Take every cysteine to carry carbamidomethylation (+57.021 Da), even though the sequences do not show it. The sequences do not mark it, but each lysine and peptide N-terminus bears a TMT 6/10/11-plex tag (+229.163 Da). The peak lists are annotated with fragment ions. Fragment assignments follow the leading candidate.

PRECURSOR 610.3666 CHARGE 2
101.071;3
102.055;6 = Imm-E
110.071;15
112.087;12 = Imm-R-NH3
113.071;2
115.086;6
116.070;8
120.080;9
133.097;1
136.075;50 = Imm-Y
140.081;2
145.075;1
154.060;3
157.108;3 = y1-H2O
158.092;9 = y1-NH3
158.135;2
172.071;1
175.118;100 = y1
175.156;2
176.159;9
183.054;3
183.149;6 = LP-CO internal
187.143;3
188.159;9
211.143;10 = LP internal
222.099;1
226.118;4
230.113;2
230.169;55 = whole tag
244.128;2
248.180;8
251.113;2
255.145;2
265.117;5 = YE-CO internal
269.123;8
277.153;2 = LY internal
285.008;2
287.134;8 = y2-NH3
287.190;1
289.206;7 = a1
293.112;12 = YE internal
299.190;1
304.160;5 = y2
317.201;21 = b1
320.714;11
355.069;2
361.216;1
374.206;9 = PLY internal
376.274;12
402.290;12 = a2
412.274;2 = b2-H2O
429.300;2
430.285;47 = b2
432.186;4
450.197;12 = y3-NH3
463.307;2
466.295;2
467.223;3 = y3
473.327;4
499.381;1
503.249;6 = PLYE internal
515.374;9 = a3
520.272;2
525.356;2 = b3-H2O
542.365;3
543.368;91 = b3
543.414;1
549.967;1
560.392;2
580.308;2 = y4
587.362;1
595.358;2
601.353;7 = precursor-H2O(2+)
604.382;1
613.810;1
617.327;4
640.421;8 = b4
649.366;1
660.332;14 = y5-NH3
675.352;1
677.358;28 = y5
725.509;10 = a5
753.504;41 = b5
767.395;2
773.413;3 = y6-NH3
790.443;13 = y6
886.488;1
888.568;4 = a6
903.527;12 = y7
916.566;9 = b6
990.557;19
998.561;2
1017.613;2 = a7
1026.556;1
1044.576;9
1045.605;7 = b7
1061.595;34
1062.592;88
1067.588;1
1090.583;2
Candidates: {"SLLPLYER": "99%"}
Bonds covered: 7 of 7; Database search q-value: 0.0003; Source protein: Rap-GAP domain-containing protein (NEMVEDRAFT_v1g173914, A7SSP3); Position in protein: 901-908; Protein's organism: Nematostella vectensis; Measured neutral mass: 1218.719 Da; Order not shown by the fragments: none

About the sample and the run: Species sampled: Nematostella vectensis. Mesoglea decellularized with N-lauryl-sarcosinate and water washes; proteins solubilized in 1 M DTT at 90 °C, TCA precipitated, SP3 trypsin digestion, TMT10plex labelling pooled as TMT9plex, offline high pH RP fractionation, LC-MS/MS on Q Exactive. The peptides come from proteins digested with trypsin. The data come from Q Exactive.